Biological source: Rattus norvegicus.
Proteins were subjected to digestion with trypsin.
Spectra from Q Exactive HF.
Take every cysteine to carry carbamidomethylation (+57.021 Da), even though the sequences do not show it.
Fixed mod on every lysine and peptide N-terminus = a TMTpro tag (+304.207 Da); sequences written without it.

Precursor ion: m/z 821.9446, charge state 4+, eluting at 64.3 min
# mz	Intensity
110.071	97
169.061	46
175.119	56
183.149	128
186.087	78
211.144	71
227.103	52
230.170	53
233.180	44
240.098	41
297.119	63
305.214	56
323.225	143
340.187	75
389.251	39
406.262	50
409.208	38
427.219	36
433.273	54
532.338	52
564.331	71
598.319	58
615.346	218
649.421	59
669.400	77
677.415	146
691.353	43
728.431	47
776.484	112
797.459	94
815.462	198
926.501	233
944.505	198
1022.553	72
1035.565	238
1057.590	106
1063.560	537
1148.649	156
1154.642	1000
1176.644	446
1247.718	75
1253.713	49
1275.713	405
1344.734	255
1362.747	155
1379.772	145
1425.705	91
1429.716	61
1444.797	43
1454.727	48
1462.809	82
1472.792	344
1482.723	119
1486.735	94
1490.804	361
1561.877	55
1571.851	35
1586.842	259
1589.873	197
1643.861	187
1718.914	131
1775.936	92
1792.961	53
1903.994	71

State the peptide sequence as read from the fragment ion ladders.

Precursor at m/z 821.9446 and 4+, hence neutral mass 3283.749 Da.

Starting from water plus a proton (19.018), the y series reads from the C-terminus:
y1 175.119: +156.101 = R
y3 389.251: +214.132 = a gap that fits L/I + T (order open)
y5 615.346: +226.095 = a gap that fits E + P (order open)
y6 728.431: +113.085 = L/I
y7 815.462: +87.031 = S
y8 944.505: +129.043 = E
y9 1057.590: +113.085 = L/I
y10 1154.642: +97.052 = P
y11 1253.713: +99.071 = V
Interval from the last y ion to the full peptide (MH+): 2031.04 = an unread stretch

Starting from a proton (1.007), the b series reads from the N-terminus:
b1 433.273: +432.266 = Q with the terminal +304.21
b2 532.338: +99.065 = V
b3 669.400: +137.062 = H
b4 797.459: +128.059 = Q
b5 926.501: +129.042 = E
b6 1063.560: +137.059 = H
b7 1176.644: +113.084 = L/I
b8 1275.713: +99.069 = V
b9 1362.747: +87.034 = S
b10 1490.804: +128.057 = Q
b11 1589.873: +99.069 = V
b12 1718.914: +129.041 = E
b13 1775.936: +57.022 = G
b14 1903.994: +128.058 = Q

The complement of y 1253.713 lies 128.06 from b 1903.994: Q

What the steps support is QVHQEHLVSQVEGQQVPLESL{226.095}{214.132}R; they leave the rest open. Mass does not tell L from I, so L stands for either.

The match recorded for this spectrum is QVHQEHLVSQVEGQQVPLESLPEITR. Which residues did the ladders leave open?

226.095: PE, 226.095 by calculation
214.132: IT, 214.132 by calculation
The whole peptide comes to 3283.749 Da, against 3283.749 measured.

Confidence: firm, 99%
Annotation: 1154.642 y10 | 1063.560 b6 | 1176.644 b7 | 1275.713 b8 | 1490.804 b10 | 1472.792 b10-H2O | 1344.734 b9-H2O | 1035.565 a6 | 926.501 b5 | 615.346 y5 | 815.462 y7 | 944.505 y8 | 1589.873 b11 | 1148.649 a7 | 1362.747 b9 | 1718.914 b12 | 183.149 int PL-CO | 1057.590 y9 | 110.071 immonium H | 797.459 b4 | 1775.936 b13 | 1462.809 a10 | 186.087 int GQ | 669.400 b3 | 340.187 int PLE | 1247.718 a8 | 1903.994 b14 | 211.144 int PL | 598.319 y5-NH3 | 305.214 cleaved tag | 175.119 y1 | 1561.877 a11 | 433.273 b1 | 532.338 b2 | 227.103 int PE | 1253.713 y11 | 728.431 y6 | 389.251 y3 | 427.219 int PLES | 1571.851 b11-H2O